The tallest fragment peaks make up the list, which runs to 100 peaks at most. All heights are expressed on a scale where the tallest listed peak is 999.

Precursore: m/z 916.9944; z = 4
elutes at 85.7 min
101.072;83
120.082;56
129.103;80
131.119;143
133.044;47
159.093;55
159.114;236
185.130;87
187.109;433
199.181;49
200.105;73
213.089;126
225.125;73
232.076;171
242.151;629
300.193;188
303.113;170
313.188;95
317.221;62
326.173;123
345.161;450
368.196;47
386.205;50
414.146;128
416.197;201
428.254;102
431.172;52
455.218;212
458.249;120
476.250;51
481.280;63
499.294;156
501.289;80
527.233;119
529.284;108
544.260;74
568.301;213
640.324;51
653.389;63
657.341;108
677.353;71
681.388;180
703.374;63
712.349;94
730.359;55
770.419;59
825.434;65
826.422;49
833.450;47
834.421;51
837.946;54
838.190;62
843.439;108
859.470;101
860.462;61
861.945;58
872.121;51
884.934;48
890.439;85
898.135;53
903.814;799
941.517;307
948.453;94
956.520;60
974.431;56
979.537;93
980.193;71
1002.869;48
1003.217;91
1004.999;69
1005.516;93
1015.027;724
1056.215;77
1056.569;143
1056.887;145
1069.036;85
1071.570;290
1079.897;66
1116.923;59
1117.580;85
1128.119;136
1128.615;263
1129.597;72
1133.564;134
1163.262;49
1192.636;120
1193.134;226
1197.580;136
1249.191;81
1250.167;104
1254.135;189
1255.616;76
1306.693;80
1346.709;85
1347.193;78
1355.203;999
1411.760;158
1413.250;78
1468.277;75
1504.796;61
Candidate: SVIQAC(+57.02)ALLPDLEILPSGDRTEIGEKGVNLSGGQK
Probability correct: 0.99
Modifications: carbamidomethylation on C6
Calculated mass: 3663.9142 Da
Mass error: +9.4 ppm
From protein: Multidrug resistance-associated protein 1 (ABCC1, P33527)
Protein's organism: Homo sapiens
Fragment annotation: y26^2+ (1355.20) | y26^3+ (903.81) | y20^2+ (1015.03) | internal-IQ (242.15) | internal-C(+57.02)AL (345.16) | b2 (187.11) | y27^3+ (941.52) | y21^2+ (1071.57) | y22^2+ M+1 (1128.62) | a2 (159.11) | y23^2+ M+1 (1193.13) | internal-PDLEI (568.30) | internal-PDLE (455.22) | internal-AC(+57.02)AL (416.20) | b3 (300.19) | internal-PDLEIL (681.39) | internal-AC(+57.02) (232.08) | internal-AC(+57.02)A (303.11) | y27^2+ (1411.76) | b5 (499.29) | y22^2+ (1128.12) | internal-PD (213.09) | internal-LPD (326.17) | y23^2+ (1192.64) | internal-C(+57.02)ALL (458.25) | b8 (843.44) | b4 (428.25) | y9 (859.47) | internal-IQA (313.19) | b7-H2O (712.35) | internal-AL (185.13) | y26-NH3^2+ (1346.71) | imm(Q) (101.07) | y24^2+ (1249.19) | y1-H2O (129.10) | y25^2+ (1306.69) | y30^3+ (1056.22) | y28^2+ (1468.28) | internal-QA (200.11) | y31^3+ (1079.90) | b8-H2O (825.43) | y7 (703.37) | b5-H2O (481.28) | b9 (956.52) | b7 (730.36) | internal-QAC(+57.02)A (431.17) | y5 (476.25) | b8-NH3 (826.42) | y29^3+ (1002.87) | imm(C(cam)) (133.04)

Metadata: The specimen is from Homo sapiens. Sample details: extract: whole proteome; method: triplex SILAC (light/medium/heavy), basic reversed-phase fractionation, Q Exactive; silac mix: light DMSO, medium lenalidomide 1 uM, heavy lenalidomide 10 uM; fraction: 19. Digested with trypsin. How were the ions fragmented? By HCD.